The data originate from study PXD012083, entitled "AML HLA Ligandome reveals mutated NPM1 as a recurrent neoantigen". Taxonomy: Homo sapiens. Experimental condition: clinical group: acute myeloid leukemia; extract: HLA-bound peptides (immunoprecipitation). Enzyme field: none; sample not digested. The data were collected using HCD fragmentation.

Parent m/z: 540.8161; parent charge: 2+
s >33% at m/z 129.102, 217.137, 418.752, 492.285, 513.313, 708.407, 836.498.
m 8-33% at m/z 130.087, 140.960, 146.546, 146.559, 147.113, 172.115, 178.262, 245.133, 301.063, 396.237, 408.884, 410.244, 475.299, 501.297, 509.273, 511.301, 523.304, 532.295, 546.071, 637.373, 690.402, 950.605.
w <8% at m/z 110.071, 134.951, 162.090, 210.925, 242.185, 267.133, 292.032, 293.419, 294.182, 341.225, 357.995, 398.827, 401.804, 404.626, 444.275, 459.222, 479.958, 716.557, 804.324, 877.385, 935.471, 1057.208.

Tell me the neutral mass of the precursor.
1079.618 Da, from (m/z − 1.00728) × 2.

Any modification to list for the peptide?
No modification to report.

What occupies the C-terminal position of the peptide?
Lysine, written K.

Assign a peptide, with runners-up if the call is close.
MIKAKSQFK (0.99)

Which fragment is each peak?
y(1)-H2O at 129.102, y(1)-NH3 at 130.087, y(1) at 147.113, a(2) at 217.137, int IK at 242.185, b(2) at 245.133, y(2) at 294.182, y(7)-NH3²⁺ at 410.244, y(7)²⁺ at 418.752, y(8)²⁺ at 475.299, y(4) at 509.273, y(5) at 637.373, y(6)-H2O at 690.402, y(6) at 708.407, y(7) at 836.498